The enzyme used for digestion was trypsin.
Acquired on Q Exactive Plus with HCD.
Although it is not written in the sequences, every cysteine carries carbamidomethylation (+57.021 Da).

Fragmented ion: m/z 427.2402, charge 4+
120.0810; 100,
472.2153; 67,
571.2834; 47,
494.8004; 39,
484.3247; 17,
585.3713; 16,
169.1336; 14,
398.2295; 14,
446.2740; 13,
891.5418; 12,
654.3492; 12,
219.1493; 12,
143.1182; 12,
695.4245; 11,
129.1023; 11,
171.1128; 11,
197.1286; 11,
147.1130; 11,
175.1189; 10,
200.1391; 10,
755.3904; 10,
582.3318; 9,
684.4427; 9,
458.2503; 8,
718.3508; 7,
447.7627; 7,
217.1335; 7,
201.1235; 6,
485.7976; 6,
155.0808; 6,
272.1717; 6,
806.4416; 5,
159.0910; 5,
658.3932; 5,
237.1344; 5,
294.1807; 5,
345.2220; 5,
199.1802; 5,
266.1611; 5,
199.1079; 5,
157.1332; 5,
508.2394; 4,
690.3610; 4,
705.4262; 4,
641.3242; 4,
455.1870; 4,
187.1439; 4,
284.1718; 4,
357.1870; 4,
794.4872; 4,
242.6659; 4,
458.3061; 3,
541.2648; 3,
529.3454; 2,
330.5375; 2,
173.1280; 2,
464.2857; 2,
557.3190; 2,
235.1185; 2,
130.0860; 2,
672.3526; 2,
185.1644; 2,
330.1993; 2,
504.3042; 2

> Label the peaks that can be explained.
imm. F at 120.08; y1-H2O at 129.10; y1-NH3 at 130.09; IG-CO internal at 143.12; y1 at 147.11; PV-CO internal at 169.13; IG internal at 171.11; PV internal at 197.13; y2-H2O at 266.16; y2 at 284.17; PPV internal at 294.18; y10 3+ at 330.20; b3 at 357.19; y9 2+ at 446.27; b4-NH3 at 455.19; PPVIG internal at 464.29; b4 at 472.22; y10 2+ at 494.80; b5 at 571.28; y6 at 582.33; a6 at 690.36; y7 at 695.42; b6 at 718.35; y8 at 794.49; y9 at 891.54

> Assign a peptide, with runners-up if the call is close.
RAEDVFPPVIGVAAHK
How sure: high
Close rivals: none close

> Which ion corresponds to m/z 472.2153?
The peak at m/z 472.2153 is b4: the first 4 residues (RAED), charge 1+.